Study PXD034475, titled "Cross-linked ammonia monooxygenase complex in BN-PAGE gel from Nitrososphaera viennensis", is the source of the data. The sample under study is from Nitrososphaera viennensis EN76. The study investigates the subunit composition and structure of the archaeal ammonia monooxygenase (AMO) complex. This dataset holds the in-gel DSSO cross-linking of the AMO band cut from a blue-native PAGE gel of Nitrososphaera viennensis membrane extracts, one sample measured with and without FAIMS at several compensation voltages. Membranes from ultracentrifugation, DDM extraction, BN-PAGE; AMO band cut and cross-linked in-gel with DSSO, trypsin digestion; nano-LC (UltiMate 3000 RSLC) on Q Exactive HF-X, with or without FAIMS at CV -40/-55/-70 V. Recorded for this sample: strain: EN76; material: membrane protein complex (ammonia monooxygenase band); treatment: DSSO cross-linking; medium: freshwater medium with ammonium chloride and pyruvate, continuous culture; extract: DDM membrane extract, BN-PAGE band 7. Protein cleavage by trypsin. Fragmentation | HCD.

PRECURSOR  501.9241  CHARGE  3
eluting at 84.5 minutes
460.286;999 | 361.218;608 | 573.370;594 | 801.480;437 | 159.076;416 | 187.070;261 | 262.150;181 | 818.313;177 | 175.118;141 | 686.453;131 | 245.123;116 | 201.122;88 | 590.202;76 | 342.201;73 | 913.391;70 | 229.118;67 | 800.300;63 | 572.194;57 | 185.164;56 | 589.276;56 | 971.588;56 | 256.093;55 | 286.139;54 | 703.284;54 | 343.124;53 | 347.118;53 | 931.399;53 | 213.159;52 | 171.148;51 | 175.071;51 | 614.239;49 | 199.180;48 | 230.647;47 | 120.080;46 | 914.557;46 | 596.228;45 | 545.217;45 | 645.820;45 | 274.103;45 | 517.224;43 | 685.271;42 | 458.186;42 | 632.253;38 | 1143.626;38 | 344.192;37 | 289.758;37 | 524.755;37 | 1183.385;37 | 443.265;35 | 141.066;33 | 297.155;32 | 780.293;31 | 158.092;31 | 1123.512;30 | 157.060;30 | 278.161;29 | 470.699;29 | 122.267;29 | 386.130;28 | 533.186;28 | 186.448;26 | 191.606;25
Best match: DASSGDGIDLLVVSR
How sure: 0.99
PTMs: none
Precursor error: -4.8 ppm
Intensity explained: 85%
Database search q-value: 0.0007
Organism: Nitrososphaera viennensis
Residues the ladder does not order: D1-A2, G5-D6
Fragment ions: 157.060 (internal SS-H2O); 158.092 (y1-NH3); 159.076 (a2); 175.071 (internal SS); 175.118 (y1); 185.164 (internal LV-CO); 187.070 (b2); 201.122 (internal ID-CO); 213.159 (internal LV); 229.118 (internal ID); 230.647 (y4 2+); 245.123 (y2-NH3); 256.093 (b3-H2O); 262.150 (y2); 274.103 (b3); 286.139 (internal DGI); 342.201 (internal IDL); 343.124 (b4-H2O); 344.192 (y3-NH3); 347.118 (internal SSGD); 361.218 (y3); 460.286 (y4); 533.186 (b6); 572.194 (b7-H2O); 573.370 (y5); 590.202 (b7); 685.271 (b8-H2O); 686.453 (y6); 703.284 (b8); 800.300 (b9-H2O); 801.480 (y7); 818.313 (b9); 913.391 (b10-H2O); 914.557 (y8); 931.399 (b10); 971.588 (y9); 1143.626 (y11)